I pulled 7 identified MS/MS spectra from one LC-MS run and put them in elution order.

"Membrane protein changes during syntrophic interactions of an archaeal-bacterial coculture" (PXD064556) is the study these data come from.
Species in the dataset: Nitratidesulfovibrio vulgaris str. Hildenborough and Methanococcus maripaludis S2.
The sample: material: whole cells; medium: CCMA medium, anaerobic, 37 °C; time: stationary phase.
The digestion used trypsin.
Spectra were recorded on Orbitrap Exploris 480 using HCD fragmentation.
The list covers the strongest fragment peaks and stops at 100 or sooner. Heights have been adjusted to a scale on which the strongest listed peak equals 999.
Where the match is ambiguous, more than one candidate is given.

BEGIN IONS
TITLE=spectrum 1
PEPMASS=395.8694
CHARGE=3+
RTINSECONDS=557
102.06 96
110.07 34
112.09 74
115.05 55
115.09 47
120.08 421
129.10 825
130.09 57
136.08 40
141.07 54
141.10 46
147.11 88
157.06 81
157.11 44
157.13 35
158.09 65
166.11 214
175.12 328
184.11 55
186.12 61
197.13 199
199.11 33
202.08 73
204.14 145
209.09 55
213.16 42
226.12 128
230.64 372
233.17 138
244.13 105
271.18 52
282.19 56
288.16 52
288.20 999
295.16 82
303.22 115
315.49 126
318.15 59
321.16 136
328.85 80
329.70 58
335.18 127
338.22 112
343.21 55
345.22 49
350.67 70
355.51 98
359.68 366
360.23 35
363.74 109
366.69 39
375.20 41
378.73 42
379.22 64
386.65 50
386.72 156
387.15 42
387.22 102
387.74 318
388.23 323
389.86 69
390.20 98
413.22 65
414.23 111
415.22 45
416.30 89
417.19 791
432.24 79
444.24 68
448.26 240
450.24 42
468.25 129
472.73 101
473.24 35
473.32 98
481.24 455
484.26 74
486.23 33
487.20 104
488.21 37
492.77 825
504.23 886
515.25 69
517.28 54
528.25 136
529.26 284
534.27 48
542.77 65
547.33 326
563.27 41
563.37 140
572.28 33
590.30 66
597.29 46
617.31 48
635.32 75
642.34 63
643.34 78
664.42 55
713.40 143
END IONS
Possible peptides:
- (pyro)-QLKDEEERR (prob. 99%)
Precursor mass error: +6.6 ppm
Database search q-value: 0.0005
Stretches of unproven order: Q1-L2
Identified fragments: 175.12 [y1], 166.11 [y2++], 230.64 [y3++], 295.16 [y4++], 359.68 [y5++], 417.19 [y6++], 481.24 [y7++], 321.16 [y7+++], 468.25 [b4], 597.29 [b5], 157.11 [y1-H2O], 158.09 [y1-NH3], 572.28 [y4-NH3], 350.67 [y5-H2O++], 472.73 [y7-NH3++], 450.24 [b4-H2O], 197.13 [a2], 389.86 [prec-H2O+++], 390.20 [prec-NH3+++], 102.06 [immonium E], 112.09 [immonium R-NH3]

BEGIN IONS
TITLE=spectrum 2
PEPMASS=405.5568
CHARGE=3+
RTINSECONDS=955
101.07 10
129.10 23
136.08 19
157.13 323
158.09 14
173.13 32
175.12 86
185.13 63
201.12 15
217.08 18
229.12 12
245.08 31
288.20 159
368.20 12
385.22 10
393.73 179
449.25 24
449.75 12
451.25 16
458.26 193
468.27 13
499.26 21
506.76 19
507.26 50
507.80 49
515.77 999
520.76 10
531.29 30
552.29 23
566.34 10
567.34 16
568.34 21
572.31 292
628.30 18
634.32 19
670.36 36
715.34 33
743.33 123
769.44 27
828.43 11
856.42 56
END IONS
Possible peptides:
- ALDEVRNEIR (prob. 99%)
Precursor mass error: +5.8 ppm
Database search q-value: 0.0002
Stretches of unproven order: V5-R6, N7-E8
Identified fragments: 175.12 [y1], 288.20 [y2], 531.29 [y4], 393.73 [y6++], 458.26 [y7++], 515.77 [y8++], 572.31 [y9++], 185.13 [b2], 158.09 [y1-NH3], 670.36 [y5-NH3], 769.44 [y6-NH3], 385.22 [y6-NH3++], 449.25 [y7-H2O++], 449.75 [y7-NH3++], 506.76 [y8-H2O++], 507.26 [y8-NH3++], 157.13 [a2], 201.12 [LD-CO internal], 217.08 [DE-CO internal], 229.12 [LD internal], 245.08 [DE internal], 499.26 [EVRN internal]

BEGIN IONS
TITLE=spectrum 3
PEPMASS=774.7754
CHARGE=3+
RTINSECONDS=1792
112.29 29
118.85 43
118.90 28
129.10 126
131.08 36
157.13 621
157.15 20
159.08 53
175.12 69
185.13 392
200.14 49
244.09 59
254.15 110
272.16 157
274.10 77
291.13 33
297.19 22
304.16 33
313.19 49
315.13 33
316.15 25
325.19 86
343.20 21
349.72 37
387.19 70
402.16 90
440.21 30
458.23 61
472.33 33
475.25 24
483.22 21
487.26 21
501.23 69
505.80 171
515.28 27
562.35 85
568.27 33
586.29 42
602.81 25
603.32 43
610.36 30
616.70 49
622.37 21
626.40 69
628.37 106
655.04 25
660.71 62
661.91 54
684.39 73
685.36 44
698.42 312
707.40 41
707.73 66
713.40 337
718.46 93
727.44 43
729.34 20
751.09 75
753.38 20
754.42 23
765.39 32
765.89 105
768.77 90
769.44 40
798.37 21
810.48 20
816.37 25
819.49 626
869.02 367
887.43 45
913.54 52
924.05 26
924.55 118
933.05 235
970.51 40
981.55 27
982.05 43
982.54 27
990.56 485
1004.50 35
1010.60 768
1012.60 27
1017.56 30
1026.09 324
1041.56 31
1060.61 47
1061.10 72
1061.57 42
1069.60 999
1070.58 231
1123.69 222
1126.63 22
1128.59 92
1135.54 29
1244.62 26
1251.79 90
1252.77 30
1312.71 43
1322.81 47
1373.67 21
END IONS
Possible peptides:
- ALSADQVSDLAKLPSKPELLAR (prob. 99%)
Precursor mass error: +3.8 ppm
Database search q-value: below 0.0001
Stretches of unproven order: S8-D9, S15-K16, P17-E18, L20-A21
Identified fragments: 175.12 [y1], 472.33 [y4], 698.42 [y6], 349.72 [y6++], 913.54 [y8], 1010.60 [y9], 505.80 [y9++], 1123.69 [y10], 562.35 [y10++], 1251.79 [y11], 626.40 [y11++], 661.91 [y12++], 718.46 [y13++], 819.49 [y15++], 869.02 [y16++], 933.05 [y17++], 990.56 [y18++], 1026.09 [y19++], 684.39 [y19+++], 1069.60 [y20++], 713.40 [y20+++], 751.09 [y21+++], 185.13 [b2], 272.16 [b3], 343.20 [b4], 458.23 [b5], 586.29 [b6], 685.36 [b7], 1312.71 [b13], 982.54 [b19++], 810.48 [y15-H2O++], 924.05 [y17-H2O++], 924.55 [y17-NH3++], 981.55 [y18-H2O++], 982.05 [y18-NH3++], 1017.56 [y19-NH3++], 1060.61 [y20-H2O++], 1061.10 [y20-NH3++], 254.15 [b3-H2O], 325.19 [b4-H2O], 440.21 [b5-H2O], 568.27 [b6-H2O], 157.13 [a2], 768.77 [prec-H2O+++], 131.08 [SA-CO internal], 159.08 [SA internal], 200.14 [AK internal], 244.09 [DQ internal], 274.10 [SAD internal], 313.19 [PSK internal], 315.13 [ADQ internal], 316.15 [SDL internal], 387.19 [LSAD internal], 402.16 [SADQ internal]

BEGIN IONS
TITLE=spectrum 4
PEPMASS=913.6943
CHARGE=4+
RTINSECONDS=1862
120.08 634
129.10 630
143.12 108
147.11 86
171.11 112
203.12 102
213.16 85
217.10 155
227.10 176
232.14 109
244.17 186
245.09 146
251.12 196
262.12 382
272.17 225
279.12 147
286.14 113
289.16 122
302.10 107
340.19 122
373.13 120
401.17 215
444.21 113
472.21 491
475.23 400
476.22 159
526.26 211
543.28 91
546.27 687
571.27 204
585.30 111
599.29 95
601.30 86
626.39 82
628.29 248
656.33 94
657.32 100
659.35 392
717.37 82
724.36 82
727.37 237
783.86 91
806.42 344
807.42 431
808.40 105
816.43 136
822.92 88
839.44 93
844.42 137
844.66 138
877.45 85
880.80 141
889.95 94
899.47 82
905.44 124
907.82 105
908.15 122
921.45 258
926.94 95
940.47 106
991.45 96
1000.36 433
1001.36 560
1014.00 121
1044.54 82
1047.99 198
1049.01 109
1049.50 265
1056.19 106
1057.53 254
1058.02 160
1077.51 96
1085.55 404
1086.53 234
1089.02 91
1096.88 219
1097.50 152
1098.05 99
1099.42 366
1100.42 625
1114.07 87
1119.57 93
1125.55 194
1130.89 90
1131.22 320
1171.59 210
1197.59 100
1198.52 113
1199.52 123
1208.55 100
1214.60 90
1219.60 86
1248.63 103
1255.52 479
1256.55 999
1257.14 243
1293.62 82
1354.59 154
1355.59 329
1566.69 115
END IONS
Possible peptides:
- FNPELADQGKNPFVLESKAPDGTM(ox)QDFLAGENR (prob. 99%)
Precursor mass error: +4.6 ppm
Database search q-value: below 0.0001
Stretches of unproven order: F1-N2, P3-L5, A6-N11, F13-V14, S17-A19, P20-M24, G30-E31, N32-R33
Identified fragments: 289.16 [y2], 475.23 [y4], 546.27 [y5], 659.35 [y6], 806.42 [y7], 921.45 [y8], 1049.50 [y9], 1566.69 [y14], 783.86 [y14++], 926.94 [y17++], 991.45 [y18++], 1047.99 [y19++], 1219.60 [y22++], 1130.89 [y31+++], 262.12 [b2], 601.30 [b5], 1214.60 [b11], 656.33 [b12++], 1089.02 [y20-NH3++], 245.09 [b2-NH3], 599.29 [b11-NH3++], 1293.62 [b12-H2O], 340.19 [PEL internal], 526.26 [PELAD internal], 120.08 [immonium F], 1131.22 [y31+++ isotope]

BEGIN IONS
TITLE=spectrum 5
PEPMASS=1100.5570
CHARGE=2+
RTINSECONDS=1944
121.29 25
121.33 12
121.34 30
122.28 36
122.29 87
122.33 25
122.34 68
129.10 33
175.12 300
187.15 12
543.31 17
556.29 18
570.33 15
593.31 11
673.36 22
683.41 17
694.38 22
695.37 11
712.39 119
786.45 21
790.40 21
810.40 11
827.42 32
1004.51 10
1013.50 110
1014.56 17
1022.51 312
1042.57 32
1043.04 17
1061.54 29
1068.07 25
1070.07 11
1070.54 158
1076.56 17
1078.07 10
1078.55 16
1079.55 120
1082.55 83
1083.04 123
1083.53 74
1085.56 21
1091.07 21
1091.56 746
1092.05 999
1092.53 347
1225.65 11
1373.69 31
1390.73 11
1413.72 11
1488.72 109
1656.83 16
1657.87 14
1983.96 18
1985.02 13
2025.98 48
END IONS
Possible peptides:
- YMLGGVPQELREDSFFRR (prob. 90%)
Precursor mass error: +4.5 ppm
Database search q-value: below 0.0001
Stretches of unproven order: Y1-V6, P7-E9, L10-E12, S14-R17
Identified fragments: 175.12 [y1], 712.39 [y5], 827.42 [y6], 1225.65 [y9], 790.40 [y12++], 1373.69 [b12], 1488.72 [b13], 2025.98 [b17], 1013.50 [b17++], 694.38 [y5-H2O], 695.37 [y5-NH3], 810.40 [y6-NH3], 1070.54 [b10-H2O], 1004.51 [b17-H2O++], 1091.56 [prec-H2O++], 1092.05 [prec-NH3++]
Probable co-eluting peptide: KVSEVGPDEMILDIGPATATR/2 at m/z 1100.07, with 543.31 [b5], 673.36 [y7], 786.45 [y8], 1014.56 [y10], 1656.83 [y16]

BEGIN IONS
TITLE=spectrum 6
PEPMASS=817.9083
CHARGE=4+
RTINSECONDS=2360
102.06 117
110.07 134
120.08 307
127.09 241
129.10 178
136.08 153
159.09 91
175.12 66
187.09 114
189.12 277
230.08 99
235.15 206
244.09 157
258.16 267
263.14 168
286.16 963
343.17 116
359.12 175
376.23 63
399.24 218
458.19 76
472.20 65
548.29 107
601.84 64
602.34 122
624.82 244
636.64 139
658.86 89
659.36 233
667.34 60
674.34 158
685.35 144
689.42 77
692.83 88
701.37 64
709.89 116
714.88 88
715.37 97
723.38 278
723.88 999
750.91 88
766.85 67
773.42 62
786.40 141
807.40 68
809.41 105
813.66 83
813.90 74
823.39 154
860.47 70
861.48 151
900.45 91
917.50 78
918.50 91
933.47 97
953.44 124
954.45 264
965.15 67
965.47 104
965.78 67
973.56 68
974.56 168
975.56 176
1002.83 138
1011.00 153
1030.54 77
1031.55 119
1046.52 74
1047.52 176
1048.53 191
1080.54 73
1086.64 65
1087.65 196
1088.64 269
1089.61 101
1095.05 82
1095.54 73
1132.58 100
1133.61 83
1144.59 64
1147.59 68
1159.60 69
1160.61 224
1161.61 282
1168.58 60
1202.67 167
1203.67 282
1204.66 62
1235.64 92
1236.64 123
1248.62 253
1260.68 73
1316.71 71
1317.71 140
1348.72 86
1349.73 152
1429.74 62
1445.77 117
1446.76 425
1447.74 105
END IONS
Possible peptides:
- YVIIGAREDDHDLSAHDIPAFFTHMLER (prob. 90%)
Precursor mass error: +8.2 ppm
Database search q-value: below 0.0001
Stretches of unproven order: Y1-V2, I4-D10, H11-D12, L13-A15, H16-D17, P19-A20, M25-E27
Identified fragments: 175.12 [y1], 548.29 [y4], 685.35 [y5], 786.40 [y6], 933.47 [y7], 1080.54 [y8], 1248.62 [y10], 624.82 [y10++], 807.40 [y13++], 1002.83 [y26+++], 263.14 [b2], 376.23 [b3], 1132.58 [b10], 692.83 [b12++], 954.45 [b17++], 636.64 [b17+++], 1011.00 [b18++], 674.34 [b18+++], 1095.05 [b20++], 1168.58 [b21++], 286.16 [y2-H2O], 399.24 [y3-H2O], 667.34 [y5-H2O], 235.15 [a2], 813.66 [prec-NH3++++], 102.06 [immonium E], 110.07 [immonium H], 120.08 [immonium F], 136.08 [immonium Y], 813.90 [prec-NH3++++ isotope]

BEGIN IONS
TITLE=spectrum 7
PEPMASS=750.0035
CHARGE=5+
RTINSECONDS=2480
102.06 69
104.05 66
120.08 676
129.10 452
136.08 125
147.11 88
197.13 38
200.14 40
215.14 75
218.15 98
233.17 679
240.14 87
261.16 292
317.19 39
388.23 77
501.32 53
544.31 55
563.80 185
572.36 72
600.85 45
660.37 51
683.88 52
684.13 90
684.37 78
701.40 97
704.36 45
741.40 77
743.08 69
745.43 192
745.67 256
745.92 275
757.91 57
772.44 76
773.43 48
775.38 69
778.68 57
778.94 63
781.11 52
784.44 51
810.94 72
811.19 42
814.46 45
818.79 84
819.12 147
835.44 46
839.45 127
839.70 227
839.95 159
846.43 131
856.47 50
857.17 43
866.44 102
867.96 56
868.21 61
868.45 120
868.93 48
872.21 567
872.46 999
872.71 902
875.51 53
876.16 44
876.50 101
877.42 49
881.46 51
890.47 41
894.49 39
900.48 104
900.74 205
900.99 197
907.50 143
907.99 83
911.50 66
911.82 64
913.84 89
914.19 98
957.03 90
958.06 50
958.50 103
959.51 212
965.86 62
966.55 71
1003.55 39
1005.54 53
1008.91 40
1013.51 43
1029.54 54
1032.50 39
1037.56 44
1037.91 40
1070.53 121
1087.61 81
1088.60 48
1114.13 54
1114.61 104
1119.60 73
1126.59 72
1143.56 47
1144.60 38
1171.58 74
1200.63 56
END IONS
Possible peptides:
- FLMDESKDVNINIGEKVSVLNAEIKLADIEAEAK (prob. 99%)
Precursor mass error: +8.4 ppm
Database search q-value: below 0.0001
Stretches of unproven order: F1-L2, M3-E5, S6-K7, D8-V9, N10-I11, N12-I13, G14-K16, S18-V19, N21-E23, I29-E32
Identified fragments: 147.11 [y1], 218.15 [y2], 660.37 [y6], 775.38 [y7], 846.43 [y8], 959.51 [y9], 1087.61 [y10], 544.31 [y10++], 600.85 [y11++], 757.91 [y14++], 814.46 [y15++], 907.50 [y17++], 957.03 [y18++], 1114.13 [y21++], 743.08 [y21+++], 818.79 [y23+++], 894.49 [y25+++], 965.86 [y27+++], 1037.56 [y29+++], 261.16 [b2], 1029.54 [b28+++], 1200.63 [b33+++], 129.10 [y1-H2O], 200.14 [y2-H2O], 233.17 [a2], 102.06 [immonium E], 104.05 [immonium M], 120.08 [immonium F], 819.12 [y23+++ isotope]